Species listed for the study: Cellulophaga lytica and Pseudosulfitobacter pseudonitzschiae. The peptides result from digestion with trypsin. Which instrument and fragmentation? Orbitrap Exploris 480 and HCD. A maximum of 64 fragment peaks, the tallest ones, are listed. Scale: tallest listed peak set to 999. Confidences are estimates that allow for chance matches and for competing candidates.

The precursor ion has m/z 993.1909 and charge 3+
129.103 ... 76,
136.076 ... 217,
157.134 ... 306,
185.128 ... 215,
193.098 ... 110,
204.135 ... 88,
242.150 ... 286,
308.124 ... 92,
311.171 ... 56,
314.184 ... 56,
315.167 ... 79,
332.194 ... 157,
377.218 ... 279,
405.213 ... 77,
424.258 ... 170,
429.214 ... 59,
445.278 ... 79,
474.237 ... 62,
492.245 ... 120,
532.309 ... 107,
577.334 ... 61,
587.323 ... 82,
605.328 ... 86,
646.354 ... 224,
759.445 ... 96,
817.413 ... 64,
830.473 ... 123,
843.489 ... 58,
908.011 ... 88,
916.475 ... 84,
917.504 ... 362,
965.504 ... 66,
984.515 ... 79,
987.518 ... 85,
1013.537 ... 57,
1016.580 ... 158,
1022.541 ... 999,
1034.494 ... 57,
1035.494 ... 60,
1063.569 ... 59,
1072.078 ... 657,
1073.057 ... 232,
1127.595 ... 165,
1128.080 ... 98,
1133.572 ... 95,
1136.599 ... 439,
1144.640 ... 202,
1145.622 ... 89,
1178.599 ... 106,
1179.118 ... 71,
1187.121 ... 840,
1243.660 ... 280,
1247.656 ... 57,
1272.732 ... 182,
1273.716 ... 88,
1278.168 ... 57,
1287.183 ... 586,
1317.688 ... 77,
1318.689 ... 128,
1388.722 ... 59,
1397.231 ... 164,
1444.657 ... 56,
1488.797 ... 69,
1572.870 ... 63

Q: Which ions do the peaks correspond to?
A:
1022.541 → y20++
1187.121 → y23++
1072.078 → y21++
1287.183 → y25++
1136.599 → y22++
917.504 → y9
157.134 → a2
242.150 → b3
1243.660 → y24++
377.218 → a4
646.354 → y6
136.076 → immonium Y
185.128 → b2
1144.640 → y11
1272.732 → y12
1127.595 → y11-NH3
1397.231 → y27++
1016.580 → y10
332.194 → y3
830.473 → y8
492.245 → b5
532.309 → y5
1178.599 → y23-NH3++
1128.080 → y22-NH3++
759.445 → y7
308.124 → int(GYS)
204.135 → y2
908.011 → y17++
605.328 → b6
987.518 → p-NH3+++
916.475 → b9-H2O
587.323 → b6-H2O
315.167 → y3-NH3
445.278 → y4
405.213 → b4
129.103 → y1-H2O
965.504 → y18++
817.413 → b8-H2O
1572.870 → y15
474.237 → b5-H2O
577.334 → a6
1063.569 → y21-NH3++
1388.722 → y27-NH3++
843.489 → y16++
1013.537 → y20-H2O++
1278.168 → y25-H2O++
314.184 → y3-H2O

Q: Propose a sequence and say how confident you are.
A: ALGYSLTEVGGDELSNVKQVSAINSLQGK (very strong)

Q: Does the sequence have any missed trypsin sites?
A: Missed cleavages: 1; C-terminal to K18.